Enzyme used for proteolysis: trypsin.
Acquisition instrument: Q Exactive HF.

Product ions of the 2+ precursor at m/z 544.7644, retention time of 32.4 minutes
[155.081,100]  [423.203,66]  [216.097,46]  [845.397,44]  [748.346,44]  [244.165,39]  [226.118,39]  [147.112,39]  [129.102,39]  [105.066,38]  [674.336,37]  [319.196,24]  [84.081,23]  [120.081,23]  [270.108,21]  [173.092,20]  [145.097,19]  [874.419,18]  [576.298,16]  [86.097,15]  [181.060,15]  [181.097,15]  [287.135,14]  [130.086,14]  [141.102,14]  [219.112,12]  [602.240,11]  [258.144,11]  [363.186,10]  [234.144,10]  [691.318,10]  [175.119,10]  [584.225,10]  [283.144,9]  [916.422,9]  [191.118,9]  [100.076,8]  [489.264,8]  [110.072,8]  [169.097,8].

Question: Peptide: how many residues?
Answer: Length: 12 residues.

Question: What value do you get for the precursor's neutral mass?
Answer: Mass (neutral) 1087.514 Da, computed as (m/z − 1.00728) × 2.

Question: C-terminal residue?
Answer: That is lysine (K).

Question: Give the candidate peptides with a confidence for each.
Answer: ATAPGDSSSAPK, confident, 99%

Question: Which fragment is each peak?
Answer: Imm-K-NH3 (84.081) | y1-H2O (129.102) | y1-NH3 (130.086) | AP-CO internal (141.102) | a2 (145.097) | y1 (147.112) | b2-H2O (155.081) | AP internal (169.097) | b2 (173.092) | b3-H2O (226.118) | y2 (244.165) | PGD internal (270.108) | y9++ (423.203) | y5 (489.264) | y6 (576.298) | y7 (691.318) | y8 (748.346) | y9 (845.397)
Likely co-fragmented peptide: SQAEPVDSEK, 2+, precursor 545.26. Ions: b2 (216.097) | b3 (287.135) | y3 (363.186) | y6 (674.336) | y8 (874.419)